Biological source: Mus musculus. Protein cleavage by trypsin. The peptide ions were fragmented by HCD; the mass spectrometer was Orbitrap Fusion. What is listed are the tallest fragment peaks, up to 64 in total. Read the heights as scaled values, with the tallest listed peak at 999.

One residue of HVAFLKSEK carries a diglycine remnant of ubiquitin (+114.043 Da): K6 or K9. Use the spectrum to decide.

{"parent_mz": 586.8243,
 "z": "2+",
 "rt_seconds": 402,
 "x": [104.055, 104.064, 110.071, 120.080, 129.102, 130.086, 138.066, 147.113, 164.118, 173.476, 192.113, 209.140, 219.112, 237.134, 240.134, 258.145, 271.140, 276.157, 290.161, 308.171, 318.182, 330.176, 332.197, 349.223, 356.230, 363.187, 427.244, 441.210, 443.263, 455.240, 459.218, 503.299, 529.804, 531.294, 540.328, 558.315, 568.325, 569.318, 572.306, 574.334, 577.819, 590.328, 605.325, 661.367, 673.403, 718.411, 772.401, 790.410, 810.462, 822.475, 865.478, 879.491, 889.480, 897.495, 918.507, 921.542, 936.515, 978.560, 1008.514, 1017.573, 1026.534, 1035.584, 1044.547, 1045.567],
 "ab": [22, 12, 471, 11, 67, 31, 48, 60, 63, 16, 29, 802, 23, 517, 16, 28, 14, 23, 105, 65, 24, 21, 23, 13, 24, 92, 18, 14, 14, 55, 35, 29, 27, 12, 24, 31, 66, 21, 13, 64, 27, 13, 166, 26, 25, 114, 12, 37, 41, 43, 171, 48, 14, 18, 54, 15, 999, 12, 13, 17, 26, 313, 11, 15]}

The site that agrees with y1 at 147.113, y3 at 363.187 and b6 at 810.462 is K6 and not K9. The location is K6: HVAFLK[GG]SEK.

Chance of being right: 0.99
Peaks accounted for: 147.113 = y1, 276.157 = y2, 363.187 = y3, 605.325 = y4, 718.411 = y5, 865.478 = y6, 936.515 = y7, 1035.584 = y8, 237.134 = b2, 308.171 = b3, 455.240 = b4, 568.325 = b5, 810.462 = b6, 897.495 = b7, 1026.534 = b8, 129.102 = y1-H2O, 130.086 = y1-NH3, 258.145 = y2-H2O, 918.507 = y7-H2O, 1017.573 = y8-H2O, 290.161 = b3-H2O, 879.491 = b7-H2O, 209.140 = a2, 427.244 = a4, 540.328 = a5, 577.819 = p-H2O^2, 219.112 = internal-AF, 318.182 = internal-VAF, 330.176 = internal-K[GG]S, 332.197 = internal-AFL, 356.230 = internal-LK[GG], 441.210 = internal-K[GG]SE-H2O, 443.263 = internal-LK[GG]S, 459.218 = internal-K[GG]SE, 503.299 = internal-FLK[GG], 572.306 = internal-LK[GG]SE, 574.334 = internal-AFLK[GG], 590.328 = internal-FLK[GG]S, 110.071 = immonium H, 120.080 = immonium F